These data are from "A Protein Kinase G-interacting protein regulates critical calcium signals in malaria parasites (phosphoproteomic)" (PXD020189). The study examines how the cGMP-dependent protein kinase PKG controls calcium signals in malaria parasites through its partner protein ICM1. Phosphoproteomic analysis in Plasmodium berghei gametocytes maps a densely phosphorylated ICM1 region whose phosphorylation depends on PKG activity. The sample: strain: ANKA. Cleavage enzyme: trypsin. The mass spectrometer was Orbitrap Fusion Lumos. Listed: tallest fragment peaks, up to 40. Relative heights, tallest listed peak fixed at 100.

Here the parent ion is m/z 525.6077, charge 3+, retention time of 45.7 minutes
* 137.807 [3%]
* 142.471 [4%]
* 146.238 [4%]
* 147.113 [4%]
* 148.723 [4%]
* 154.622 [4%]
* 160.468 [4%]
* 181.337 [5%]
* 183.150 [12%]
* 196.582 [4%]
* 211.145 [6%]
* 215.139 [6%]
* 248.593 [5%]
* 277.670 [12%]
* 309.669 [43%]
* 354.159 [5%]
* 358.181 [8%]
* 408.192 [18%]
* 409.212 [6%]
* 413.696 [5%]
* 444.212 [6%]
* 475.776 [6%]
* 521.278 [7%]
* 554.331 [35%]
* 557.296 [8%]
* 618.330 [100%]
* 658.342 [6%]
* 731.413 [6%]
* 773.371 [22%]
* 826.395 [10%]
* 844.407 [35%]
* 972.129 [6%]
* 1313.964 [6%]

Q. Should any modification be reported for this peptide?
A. Yes, it bears oxidation on M12.

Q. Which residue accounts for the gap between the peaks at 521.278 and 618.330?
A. Subtraction gives 97.052, which matches the residue mass of proline (P) (97.053).

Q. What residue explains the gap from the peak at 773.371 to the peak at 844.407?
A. Difference 71.036, in line with alanine (A) (residue mass 71.037).

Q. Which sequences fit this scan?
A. ADKELSEALPIM(ox)NK (prob. 99%)

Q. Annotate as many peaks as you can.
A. 147.113 is y1+ | 183.150 is internal LP-CO | 211.145 is internal LP | 277.670 is y5-CH4SO++ | 309.669 is y5++ | 358.181 is internal PIM(ox) | 408.192 is y3+ | 444.212 is b4+ | 521.278 is y4+ | 554.331 is y5-CH4SO+ | 557.296 is b5+ | 618.330 is y5+ | 731.413 is y6+ | 773.371 is b7+ | 826.395 is b8-H2O+ | 844.407 is b8+